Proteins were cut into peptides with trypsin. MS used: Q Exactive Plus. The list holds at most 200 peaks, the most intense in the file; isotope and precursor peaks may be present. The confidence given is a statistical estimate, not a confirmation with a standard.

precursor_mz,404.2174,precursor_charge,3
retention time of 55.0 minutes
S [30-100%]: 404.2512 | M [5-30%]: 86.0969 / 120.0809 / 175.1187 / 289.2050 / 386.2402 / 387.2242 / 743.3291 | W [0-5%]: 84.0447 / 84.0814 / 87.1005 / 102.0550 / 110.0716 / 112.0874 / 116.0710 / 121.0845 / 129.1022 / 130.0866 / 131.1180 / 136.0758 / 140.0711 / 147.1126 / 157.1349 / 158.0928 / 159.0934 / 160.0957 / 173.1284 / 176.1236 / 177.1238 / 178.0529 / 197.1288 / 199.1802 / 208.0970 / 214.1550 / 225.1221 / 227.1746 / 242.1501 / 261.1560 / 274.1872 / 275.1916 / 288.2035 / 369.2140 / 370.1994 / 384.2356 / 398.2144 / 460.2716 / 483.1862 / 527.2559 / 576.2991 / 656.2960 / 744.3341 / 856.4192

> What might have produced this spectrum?
1. LQLLSEEHNK (very high)

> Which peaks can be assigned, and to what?
E-18 immonium 84.0447, K-17 immonium 84.0814, L/I immonium 86.0969, L/I immonium M+1 87.1005, E immonium 102.0550, H immonium 110.0716, y1-18 129.1022, y1-17 130.0866, y1 147.1126, a2 214.1550, b2-17 225.1221, b2 242.1501, y2 261.1560, y3 398.2144, internal SEEH 483.1862, y4 527.2559, y5 656.2960, y6 743.3291, y6 M+1 744.3341, y7 856.4192